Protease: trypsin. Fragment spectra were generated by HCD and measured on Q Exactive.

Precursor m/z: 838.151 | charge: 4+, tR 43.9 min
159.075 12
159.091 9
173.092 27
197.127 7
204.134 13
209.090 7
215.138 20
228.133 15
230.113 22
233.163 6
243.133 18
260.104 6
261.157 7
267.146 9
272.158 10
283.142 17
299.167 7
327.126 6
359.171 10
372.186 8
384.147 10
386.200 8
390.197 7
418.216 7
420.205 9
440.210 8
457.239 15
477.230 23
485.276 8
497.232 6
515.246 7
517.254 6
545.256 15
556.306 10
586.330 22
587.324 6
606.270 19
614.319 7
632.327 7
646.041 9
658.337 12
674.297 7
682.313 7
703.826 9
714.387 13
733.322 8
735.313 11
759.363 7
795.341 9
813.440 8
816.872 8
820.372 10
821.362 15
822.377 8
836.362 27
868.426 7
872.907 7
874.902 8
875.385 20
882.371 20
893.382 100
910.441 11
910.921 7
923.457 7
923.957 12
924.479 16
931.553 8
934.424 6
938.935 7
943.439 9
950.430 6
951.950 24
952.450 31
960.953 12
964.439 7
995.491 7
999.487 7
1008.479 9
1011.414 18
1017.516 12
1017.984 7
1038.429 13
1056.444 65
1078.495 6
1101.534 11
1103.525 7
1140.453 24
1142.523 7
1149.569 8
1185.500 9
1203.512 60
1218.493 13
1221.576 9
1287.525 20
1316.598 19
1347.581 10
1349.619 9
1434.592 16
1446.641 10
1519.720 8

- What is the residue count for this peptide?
  It contains 34 residues.

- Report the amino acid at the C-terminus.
  Lysine, symbol K.

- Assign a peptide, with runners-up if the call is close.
  SALNAVDDGHAGLQGLGGDATLLFYGTEEGSEGK
ID confidence: 99%

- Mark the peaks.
  204.134 y2 | 420.205 y4 | 477.230 y5 | 606.270 y6 | 735.313 y7 | 836.362 y8 | 893.382 y9 | 1056.444 y10 | 1203.512 y11 | 1316.598 y12 | 159.075 b2 | 272.158 b3 | 386.200 b4 | 457.239 b5 | 556.306 b6 | 1221.576 b13 | 1349.619 b14 | 703.826 b15²⁺ | 1519.720 b16 | 874.902 b19²⁺ | 910.441 b20²⁺ | 960.953 b21²⁺ | 230.113 y5-H2O²⁺ | 875.385 y9-H2O | 1038.429 y10-H2O | 1185.500 y11-H2O | 440.210 b5-NH3 | 951.950 b21-H2O²⁺ | 952.450 b21-NH3²⁺ | 1008.479 b22-H2O²⁺ | 173.092 AT internal | 197.127 TL-H2O internal | 215.138 TL internal | 228.133 LN internal | 233.163 LF-CO internal | 261.157 LF internal

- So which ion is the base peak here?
  Identity of m/z 893.382: y9 - the last 9 residues (GTEEGSEGK), charge 1+.

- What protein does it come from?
  1,4-dihydroxy-2-naphthoyl-CoA synthase (LOC104210817, A0A1U7UZC5, Nicotiana sylvestris), residues 283 to 316 (other genes whose proteins hold it: 2).